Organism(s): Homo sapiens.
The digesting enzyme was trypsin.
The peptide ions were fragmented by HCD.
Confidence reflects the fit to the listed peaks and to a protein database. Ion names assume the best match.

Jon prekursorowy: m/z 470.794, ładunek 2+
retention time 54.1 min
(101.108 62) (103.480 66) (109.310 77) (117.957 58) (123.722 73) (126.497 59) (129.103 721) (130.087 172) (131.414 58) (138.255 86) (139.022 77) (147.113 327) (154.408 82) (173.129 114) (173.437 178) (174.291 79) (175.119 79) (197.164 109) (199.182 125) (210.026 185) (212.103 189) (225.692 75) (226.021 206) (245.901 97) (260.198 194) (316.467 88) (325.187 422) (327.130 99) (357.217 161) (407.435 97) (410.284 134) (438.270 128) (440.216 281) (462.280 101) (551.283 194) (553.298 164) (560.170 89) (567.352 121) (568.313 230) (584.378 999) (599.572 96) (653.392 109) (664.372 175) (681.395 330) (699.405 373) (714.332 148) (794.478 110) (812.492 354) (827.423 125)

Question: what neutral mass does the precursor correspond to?
939.573 Da, which is the difference m/z − 1.00728 multiplied by 2.

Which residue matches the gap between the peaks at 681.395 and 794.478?
The separation is 113.083, consistent with leucine or isoleucine (L/I) at residue mass 113.084.

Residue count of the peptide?
A total of 8 residues.

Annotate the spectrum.
147.113 = y1, 260.198 = y2, 584.378 = y5, 699.405 = y6, 812.492 = y7, 357.217 = b3, 568.313 = b5, 681.395 = b6, 794.478 = b7, 129.103 = y1-H2O, 130.087 = y1-NH3, 567.352 = y5-NH3, 551.283 = b5-NH3, 664.372 = b6-NH3, 101.108 = a1, 462.280 = parent-NH3++, 212.103 = int. PN, 325.187 = int. PNL, 327.130 = int. DPN, 438.270 = int. PNLL, 440.216 = int. LDPN

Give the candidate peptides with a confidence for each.
KLDPNLLK, almost certain

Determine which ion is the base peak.
m/z: 584.378 | Ion: y5 | Description: the last 5 residues (PNLLK), charge 1+